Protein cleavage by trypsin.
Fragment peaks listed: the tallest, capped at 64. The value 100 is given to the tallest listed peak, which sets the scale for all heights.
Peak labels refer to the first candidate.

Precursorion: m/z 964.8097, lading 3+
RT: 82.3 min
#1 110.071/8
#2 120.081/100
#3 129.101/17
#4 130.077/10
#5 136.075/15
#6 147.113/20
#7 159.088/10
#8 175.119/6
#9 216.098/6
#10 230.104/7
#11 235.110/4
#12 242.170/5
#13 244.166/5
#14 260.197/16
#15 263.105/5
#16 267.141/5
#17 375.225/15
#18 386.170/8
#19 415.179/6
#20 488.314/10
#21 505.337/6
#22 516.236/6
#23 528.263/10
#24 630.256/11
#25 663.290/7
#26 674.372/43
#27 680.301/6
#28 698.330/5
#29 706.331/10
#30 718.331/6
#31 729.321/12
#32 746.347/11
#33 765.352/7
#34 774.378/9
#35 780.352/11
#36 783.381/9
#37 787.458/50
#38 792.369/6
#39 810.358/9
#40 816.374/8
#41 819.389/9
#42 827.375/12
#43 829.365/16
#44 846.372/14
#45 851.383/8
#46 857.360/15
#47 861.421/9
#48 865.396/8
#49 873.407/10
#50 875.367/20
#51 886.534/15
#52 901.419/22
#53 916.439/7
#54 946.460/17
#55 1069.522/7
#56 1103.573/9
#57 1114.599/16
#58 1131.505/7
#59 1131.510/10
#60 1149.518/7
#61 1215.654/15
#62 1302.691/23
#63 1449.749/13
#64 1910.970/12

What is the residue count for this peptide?
Length: 26 residues.

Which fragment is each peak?
m/z 147.113: y1
m/z 260.197: y2
m/z 375.225: y3
m/z 488.314: y4
m/z 674.372: y6
m/z 787.458: y7
m/z 886.534: y8
m/z 1114.599: y10
m/z 1215.654: y11
m/z 1302.691: y12
m/z 1449.749: y13
m/z 263.105: b2
m/z 746.347: b7
m/z 1149.518: b11
m/z 129.101: y1-H2O
m/z 630.256: b6-NH3
m/z 729.321: b7-NH3
m/z 1131.505: b11-H2O
m/z 235.110: a2
m/z 216.098: internal TN
m/z 120.081: imm. F

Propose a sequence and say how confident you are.
FDNGNVVSTNTFFFSTNNVIGEIDIK (firm)